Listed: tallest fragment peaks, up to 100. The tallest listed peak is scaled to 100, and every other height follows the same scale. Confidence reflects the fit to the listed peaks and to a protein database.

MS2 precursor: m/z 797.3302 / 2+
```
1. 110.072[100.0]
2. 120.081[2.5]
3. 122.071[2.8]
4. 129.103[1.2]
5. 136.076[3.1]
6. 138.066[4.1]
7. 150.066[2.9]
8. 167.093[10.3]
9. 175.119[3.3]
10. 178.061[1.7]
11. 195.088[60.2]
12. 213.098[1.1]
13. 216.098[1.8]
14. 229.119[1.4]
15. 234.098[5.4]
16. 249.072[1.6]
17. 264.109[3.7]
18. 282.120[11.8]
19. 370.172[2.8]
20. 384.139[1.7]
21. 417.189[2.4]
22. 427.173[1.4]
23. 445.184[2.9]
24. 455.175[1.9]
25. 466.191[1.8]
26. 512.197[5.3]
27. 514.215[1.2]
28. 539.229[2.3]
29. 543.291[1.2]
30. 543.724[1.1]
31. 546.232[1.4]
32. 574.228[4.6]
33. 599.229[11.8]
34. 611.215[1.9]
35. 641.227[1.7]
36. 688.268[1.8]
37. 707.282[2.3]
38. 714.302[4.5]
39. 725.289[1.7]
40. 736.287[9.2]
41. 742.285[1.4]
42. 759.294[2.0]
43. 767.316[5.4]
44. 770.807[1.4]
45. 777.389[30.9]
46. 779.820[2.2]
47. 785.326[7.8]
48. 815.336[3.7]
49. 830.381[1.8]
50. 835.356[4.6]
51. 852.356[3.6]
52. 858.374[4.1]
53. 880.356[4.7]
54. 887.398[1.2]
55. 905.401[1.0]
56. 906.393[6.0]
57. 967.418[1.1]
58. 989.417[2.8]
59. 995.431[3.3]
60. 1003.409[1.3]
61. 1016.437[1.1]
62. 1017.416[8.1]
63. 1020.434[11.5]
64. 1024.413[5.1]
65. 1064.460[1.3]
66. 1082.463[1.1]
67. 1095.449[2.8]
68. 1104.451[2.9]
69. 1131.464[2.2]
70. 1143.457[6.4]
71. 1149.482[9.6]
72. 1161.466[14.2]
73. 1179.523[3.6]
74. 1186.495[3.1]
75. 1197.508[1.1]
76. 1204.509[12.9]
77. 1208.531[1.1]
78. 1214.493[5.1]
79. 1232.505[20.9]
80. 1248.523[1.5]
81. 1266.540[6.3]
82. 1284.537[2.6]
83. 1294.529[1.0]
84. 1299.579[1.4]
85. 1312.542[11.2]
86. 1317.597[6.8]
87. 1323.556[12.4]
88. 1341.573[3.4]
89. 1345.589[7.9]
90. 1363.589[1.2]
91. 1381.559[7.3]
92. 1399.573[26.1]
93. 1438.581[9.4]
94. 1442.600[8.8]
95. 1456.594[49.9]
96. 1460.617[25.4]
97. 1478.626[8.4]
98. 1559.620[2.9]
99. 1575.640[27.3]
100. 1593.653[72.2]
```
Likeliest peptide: no confident match

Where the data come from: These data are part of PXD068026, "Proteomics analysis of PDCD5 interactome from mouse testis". Material from Mus musculus was analysed. PDCD5 immunoprecipitation from testis; SDS-PAGE, in-gel reduction, alkylation and trypsin digestion; C18 StageTip cleanup; nano-LC on 25 cm C18 column, 30 min gradient; Q Exactive Plus, HCD, data-dependent acquisition. Cleavage enzyme: trypsin. Data acquired on Q Exactive Plus. Fragments with a clear isotope pattern were recalculated as singly charged ions.